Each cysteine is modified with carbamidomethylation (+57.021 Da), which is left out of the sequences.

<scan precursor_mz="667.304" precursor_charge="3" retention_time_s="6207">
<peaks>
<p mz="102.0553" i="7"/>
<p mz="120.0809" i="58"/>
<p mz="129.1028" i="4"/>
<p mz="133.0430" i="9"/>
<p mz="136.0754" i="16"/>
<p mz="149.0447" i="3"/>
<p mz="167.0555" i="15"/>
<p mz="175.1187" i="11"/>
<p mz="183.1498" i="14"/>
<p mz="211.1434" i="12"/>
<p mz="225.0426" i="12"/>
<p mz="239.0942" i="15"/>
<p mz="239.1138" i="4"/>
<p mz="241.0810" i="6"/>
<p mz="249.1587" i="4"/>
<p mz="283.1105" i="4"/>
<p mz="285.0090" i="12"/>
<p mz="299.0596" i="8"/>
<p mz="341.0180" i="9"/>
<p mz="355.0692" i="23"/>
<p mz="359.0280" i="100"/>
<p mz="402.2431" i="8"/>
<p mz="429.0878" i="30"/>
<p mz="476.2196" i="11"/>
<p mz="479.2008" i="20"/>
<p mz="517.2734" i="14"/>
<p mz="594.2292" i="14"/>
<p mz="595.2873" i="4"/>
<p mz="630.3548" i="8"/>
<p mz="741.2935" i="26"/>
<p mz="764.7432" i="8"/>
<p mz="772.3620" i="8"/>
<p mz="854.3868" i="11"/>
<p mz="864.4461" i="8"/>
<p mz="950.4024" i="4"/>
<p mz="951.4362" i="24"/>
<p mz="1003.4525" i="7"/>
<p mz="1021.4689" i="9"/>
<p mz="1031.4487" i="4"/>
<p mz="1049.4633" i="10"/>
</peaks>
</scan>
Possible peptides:
* EEFDRLCVPLFDGSCR (0.90)
Modified residues: only the fixed ones; Formula: C85H130N24O28S2; Intensity explained: 40%; Bond coverage: 7 of 15; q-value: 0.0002; Protein: Protein ELYS (Ahctf1, Q8CJF7); Location: 596-611; Species: Mus musculus; Precursor neutral mass: 1998.890 Da
Annotation: 175.1187: y1+ | 479.2008: y4+ | 594.2292: y5+ | 741.2935: y6+ | 854.3868: y7+ | 951.4362: y8+ | 476.2196: y8++ | 950.4024: b7+ | 1049.4633: b8+ | 241.0810: b2-H2O+ | 772.3620: b6-H2O+ | 1031.4487: b8-H2O+ | 102.0553: a1+ | 1021.4689: a8+ | 120.0809: immonium F | 133.0430: immonium C(cam)

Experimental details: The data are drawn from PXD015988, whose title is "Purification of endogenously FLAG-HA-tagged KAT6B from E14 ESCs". Species: Mus musculus. Sample conditions: strain: E14 embryonic stem cells; material: nuclear extract; genotype: endogenous N-terminal FLAG-HA-tagged Kat6b; treatment: FLAG affinity purification, bait KAT6B; extract: anti-FLAG pull-down eluate, in-gel trypsin digest. Proteins were digested with trypsin. Spectra were acquired by HCD fragmentation; the instrument was Orbitrap Fusion Lumos.